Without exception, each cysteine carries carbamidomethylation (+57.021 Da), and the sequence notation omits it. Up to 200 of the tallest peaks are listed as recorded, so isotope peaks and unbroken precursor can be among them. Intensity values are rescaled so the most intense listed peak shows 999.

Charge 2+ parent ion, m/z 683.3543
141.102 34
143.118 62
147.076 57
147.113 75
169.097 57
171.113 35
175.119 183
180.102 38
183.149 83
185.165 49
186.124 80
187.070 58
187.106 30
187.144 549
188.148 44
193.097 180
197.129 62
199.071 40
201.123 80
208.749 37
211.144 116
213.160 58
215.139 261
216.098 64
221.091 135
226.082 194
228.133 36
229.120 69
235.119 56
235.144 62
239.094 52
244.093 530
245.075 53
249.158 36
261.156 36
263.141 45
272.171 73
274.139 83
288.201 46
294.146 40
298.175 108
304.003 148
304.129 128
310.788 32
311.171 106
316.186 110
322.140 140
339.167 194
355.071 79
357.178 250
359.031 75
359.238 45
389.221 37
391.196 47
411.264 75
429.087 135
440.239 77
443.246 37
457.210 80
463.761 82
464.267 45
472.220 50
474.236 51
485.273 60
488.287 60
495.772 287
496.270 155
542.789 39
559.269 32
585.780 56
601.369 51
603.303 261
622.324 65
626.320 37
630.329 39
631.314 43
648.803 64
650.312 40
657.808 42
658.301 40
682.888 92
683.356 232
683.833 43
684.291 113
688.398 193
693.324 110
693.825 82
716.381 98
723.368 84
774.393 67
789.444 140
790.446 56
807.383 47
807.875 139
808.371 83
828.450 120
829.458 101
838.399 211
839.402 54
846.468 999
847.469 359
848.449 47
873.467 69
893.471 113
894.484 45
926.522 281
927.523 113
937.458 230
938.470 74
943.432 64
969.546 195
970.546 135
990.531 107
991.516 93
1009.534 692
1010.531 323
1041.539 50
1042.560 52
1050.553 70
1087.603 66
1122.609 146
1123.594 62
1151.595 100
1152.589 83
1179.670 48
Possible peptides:
- ENLYGTSLEAIR (confident)
PTMs: none; Calculated mass: 1364.6936 Da; Cleavages seen: 10 of 11; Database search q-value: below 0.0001; From protein: MAGUK p55 subfamily member 3 (MPP3, E1BGZ5); Species: Bos taurus; Neutral mass: 1364.694 Da
Labelled peaks: y1 +R = 175.119; y2 +I = 288.201; y3 +A = 359.238; y4 +E = 488.287; y5 +L = 601.369; y6 +S = 688.398; y7 +T = 789.444; y8 +G = 846.468; y9 +Y = 1009.534; y10 +L = 1122.609; b2 +EN = 244.093; b3 +L = 357.178; y8-H2O = 828.450; y9-H2O = 991.516; b2-H2O = 226.082; b3-H2O = 339.167; a2 = 216.098; precursor^2 = 683.356; int. YGT-H2O = 304.129; int. YGT = 322.140; int. NLY = 391.196; y7 iso1 = 790.446; y8-H2O iso1 = 829.458; y8 iso1 = 847.469; y9 iso1 = 1010.531
Probable co-eluting peptide: TLTIVDTGIGM[Oxidation]TK [z=2] - y1 = 147.113; b2 = 215.139; b3 = 316.186; y6 = 622.324; y7 = 723.368; y8 = 838.399; y10 = 1050.553; y11 = 1151.595

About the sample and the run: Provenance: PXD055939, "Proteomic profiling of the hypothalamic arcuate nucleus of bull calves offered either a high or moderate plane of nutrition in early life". Sample species: Bos taurus. Conditions of this sample: material: hypothalamic arcuate nucleus. Digestion: trypsin. Peptides were fragmented with HCD and the spectra were recorded on Q Exactive HF.